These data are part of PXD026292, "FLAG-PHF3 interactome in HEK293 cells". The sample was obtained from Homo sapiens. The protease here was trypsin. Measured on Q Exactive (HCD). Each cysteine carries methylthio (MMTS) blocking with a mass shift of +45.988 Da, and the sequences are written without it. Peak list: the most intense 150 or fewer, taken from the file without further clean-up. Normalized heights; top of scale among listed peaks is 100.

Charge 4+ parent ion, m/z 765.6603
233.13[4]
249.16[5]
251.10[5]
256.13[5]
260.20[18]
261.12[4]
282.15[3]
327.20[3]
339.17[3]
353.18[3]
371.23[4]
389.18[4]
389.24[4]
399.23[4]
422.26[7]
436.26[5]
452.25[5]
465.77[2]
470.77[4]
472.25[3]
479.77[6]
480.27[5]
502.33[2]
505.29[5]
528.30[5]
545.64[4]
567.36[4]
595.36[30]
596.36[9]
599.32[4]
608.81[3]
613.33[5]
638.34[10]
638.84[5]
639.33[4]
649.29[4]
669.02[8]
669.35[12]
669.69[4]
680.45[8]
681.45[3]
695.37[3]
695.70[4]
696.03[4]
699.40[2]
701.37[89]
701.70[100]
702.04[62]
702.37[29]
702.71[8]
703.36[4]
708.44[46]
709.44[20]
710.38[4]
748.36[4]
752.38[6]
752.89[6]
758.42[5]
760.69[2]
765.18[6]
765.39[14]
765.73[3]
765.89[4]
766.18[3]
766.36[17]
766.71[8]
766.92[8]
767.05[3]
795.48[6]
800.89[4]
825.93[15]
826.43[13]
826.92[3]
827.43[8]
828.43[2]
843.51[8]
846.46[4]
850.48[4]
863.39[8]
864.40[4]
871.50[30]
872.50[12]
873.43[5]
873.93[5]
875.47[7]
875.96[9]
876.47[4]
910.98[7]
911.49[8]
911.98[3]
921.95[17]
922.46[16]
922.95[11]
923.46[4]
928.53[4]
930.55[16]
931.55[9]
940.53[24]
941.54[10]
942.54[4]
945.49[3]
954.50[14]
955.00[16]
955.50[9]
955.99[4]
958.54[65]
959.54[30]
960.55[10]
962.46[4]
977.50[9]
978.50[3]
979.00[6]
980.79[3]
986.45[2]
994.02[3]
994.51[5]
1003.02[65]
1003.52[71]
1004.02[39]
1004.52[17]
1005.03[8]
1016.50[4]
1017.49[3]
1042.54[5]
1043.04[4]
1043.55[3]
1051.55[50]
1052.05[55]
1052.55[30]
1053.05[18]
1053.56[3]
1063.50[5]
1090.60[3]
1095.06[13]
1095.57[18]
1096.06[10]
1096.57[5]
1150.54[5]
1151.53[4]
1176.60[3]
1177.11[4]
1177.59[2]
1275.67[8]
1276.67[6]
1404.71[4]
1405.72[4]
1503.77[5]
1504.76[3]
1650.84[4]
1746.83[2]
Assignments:
* 701.70 = y18+++ M+1
* 701.37 = y18+++
* 1003.52 = y17++ M+1
* 1003.02 = y17++
* 958.54 = b8
* 702.04 = y18+++ M+2
* 1052.05 = y18++ M+1
* 1051.55 = y18++
* 708.44 = b6
* 1004.02 = y17++ M+2
* 871.50 = b7
* 1052.55 = y18++ M+2
* 959.54 = b8 M+1
* 595.36 = b5
* 702.37 = y18+++ M+3
* 940.53 = b8-H2O
* 709.44 = b6 M+1
* 1095.57 = y19++ M+1
* 260.20 = y2
* 1053.05 = y18++ M+3
* 1004.52 = y17++ M+3
* 955.00 = y16++ M+1
* 825.93 = y13++
* 954.50 = y16++
* 826.43 = y13++ M+1
* 1095.06 = y19++
* 669.35 = y17+++ M+1
* 872.50 = b7 M+1
* 1096.06 = y19++ M+2
* 960.55 = b8 M+2
* 638.34 = y10++
* 955.50 = y16++ M+2
* 596.36 = b5 M+1
* 843.51 = a7
* 1275.67 = y10
* 911.49 = y15++ M+1
* 669.02 = y17+++
* 680.45 = a6
* 910.98 = y15++
* 875.47 = y14++
* 479.77 = b8++
* 1276.67 = y10 M+1
* 752.38 = y12++
* 752.89 = y12++ M+1
* 452.25 = internal-PPSAV
* 638.84 = y10++ M+1
* 1096.57 = y19++ M+3
* 1503.77 = y12
* 480.27 = b8++ M+1
* 436.26 = b7++
* 251.10 = internal-YS
* 1042.54 = y18-H2O++
* 994.51 = y17-NH3++
* 256.13 = internal-PSA
* 528.30 = b9++
* 1404.71 = y11
* 567.36 = a5
* 599.32 = internal-PPSAVF
* 389.24 = y3
* 639.33 = y10++ M+2
* 1177.11 = y20++ M+1
* 669.69 = y17+++ M+2
* 1405.72 = y11 M+1
* 1650.84 = y13
* 371.23 = y3-H2O
* 955.99 = y16++ M+3
* 1043.04 = y18-H2O++ M+1
* 470.77 = b8-H2O++
* 399.23 = b3
* 681.45 = a6 M+1
* 945.49 = y16-H2O++
* 994.02 = y17-H2O++
* 1043.55 = y18-H2O++ M+2
* 826.92 = y13++ M+2
* 1176.60 = y20++
* 353.18 = internal-PPSA
* 1504.76 = y12 M+1
* 911.98 = y15++ M+2
* 282.15 = internal-SPP
* 502.33 = y4
Suggested sequence: LREPVLYSPPSAVFVEPNRNEYLELK, probability 0.99
Modified residues: none
Formula: C141H219N35O41
Calculated monoisotopic mass: 3058.6128 Da
Bonds covered: 16 of 25
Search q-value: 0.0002
Protein match: SLIT and NTRK-like protein 5 (SLITRK5, O94991)
Organism: Homo sapiens
Observed mass: 3058.612 Da
Order taken from the database: L1-E3, P4-V5, P17-Y22, L25-K26